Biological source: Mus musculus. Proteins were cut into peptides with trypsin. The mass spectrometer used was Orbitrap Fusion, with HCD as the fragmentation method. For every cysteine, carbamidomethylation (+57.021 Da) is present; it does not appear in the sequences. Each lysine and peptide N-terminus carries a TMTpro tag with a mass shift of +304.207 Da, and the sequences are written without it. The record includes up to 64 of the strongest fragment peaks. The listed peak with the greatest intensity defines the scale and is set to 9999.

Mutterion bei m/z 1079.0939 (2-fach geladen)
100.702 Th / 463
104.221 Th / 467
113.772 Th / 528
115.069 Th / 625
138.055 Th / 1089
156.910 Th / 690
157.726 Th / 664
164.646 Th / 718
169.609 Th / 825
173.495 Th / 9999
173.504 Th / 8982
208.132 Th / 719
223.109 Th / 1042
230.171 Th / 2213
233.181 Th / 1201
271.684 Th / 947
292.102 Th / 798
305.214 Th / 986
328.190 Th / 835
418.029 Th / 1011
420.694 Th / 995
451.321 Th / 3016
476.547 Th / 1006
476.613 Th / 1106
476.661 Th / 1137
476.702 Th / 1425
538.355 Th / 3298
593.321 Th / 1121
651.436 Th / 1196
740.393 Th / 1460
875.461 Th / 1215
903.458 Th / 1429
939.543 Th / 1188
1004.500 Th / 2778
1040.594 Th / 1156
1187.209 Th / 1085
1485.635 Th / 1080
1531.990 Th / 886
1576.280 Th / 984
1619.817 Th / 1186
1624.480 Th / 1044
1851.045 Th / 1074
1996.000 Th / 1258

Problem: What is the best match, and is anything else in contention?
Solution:
1) GGSSFYTLTSSNISK | near certain, 99%

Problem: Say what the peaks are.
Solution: {"y1": 451.321, "y2": 538.355, "y3": 651.436, "y6": 939.543, "y7": 1040.594, "b4": 593.321, "b5": 740.393, "b6": 903.458, "b7": 1004.500, "b13": 1619.817, "a6": 875.461, "cleaved tag": 305.214}

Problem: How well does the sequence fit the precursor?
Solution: Taking 1079.0878 as the calculated m/z, the error equals +5.7 ppm.